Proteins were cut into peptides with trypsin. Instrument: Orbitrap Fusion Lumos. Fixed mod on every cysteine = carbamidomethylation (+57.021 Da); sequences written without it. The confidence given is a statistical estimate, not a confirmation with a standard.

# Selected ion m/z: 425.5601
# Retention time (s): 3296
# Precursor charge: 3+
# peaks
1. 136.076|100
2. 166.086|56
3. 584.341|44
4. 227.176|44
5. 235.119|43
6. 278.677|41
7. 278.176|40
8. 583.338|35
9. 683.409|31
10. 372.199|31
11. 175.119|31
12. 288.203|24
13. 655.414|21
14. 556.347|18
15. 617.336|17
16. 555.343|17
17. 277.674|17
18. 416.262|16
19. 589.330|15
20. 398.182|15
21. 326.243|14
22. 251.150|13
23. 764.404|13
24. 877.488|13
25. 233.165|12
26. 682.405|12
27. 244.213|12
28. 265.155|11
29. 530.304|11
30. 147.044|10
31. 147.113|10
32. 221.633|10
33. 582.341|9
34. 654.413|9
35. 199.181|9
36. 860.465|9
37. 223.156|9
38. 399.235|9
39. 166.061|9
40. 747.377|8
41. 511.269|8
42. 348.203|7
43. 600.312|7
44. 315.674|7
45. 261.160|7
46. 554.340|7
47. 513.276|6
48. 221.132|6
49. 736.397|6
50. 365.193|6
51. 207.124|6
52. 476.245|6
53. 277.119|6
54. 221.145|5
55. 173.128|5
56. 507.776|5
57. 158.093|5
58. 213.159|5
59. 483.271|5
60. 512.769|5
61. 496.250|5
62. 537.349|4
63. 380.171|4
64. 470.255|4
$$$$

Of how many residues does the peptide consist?
A total of 10 residues.

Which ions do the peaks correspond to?
y(1) +R (175.119); y(2) +L (288.203); y(3) +Q (416.262); y(4) +N (530.304); y(5) +S (617.336); y(6) +F (764.404); y(7) +L (877.488); y(8)²⁺ +H (507.776); b(3) +YPH (398.182); b(4) +L (511.269); y(1)-NH3 (158.093); y(3)-NH3 (399.235); y(4)-NH3 (513.276); y(5)-NH3 (600.312); y(6)-NH3 (747.377); y(7)-NH3 (860.465); b(3)-H2O (380.171); a(4) (483.271); PHL internal (348.203); imm(Y) (136.076)

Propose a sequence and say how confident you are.
YPHLFSNQLR, 99%